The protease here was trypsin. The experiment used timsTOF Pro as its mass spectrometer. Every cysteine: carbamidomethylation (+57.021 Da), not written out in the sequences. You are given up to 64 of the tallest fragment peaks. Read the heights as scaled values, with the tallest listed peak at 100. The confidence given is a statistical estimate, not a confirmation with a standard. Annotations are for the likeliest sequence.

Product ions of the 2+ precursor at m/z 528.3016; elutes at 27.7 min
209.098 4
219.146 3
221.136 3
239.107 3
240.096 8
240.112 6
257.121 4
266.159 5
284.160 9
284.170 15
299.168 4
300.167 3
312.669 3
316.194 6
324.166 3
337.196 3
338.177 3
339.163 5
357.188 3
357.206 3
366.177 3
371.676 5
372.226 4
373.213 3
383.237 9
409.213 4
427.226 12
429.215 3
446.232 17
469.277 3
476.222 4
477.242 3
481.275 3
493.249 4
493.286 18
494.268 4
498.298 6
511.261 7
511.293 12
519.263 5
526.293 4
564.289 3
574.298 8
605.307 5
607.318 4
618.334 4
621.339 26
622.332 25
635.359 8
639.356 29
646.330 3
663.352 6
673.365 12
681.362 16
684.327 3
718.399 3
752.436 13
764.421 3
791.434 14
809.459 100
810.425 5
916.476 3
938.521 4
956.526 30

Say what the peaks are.
y2 +HK 284.170; y3 +V 383.237; y4 +Q 511.293; y5 +Q 639.356; y6 +L 752.436; y7 +G 809.459; y8 +F 956.526; b6 673.365; y2-H2O 266.159; y4-H2O 493.286; y4-NH3 494.268; y5-NH3 622.332; a2 219.146; internal QQ 257.121; internal GLQ 299.168; internal GLQQ 427.226; internal LQQV 469.277; internal QQVH 493.249

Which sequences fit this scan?
- VFGLQQVHK: secure

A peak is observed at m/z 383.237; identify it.
m/z 383.237, ion y3, the last 3 residues (VHK), charge 1+.

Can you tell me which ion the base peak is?
m/z 809.459 corresponds to y7, i.e. the last 7 residues (GLQQVHK), charge 1+.

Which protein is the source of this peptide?
Latexin isoform X1 (lxn, A0A6P6LAS1, Carassius auratus), residues 80 to 88 (other genes whose proteins hold it: 5).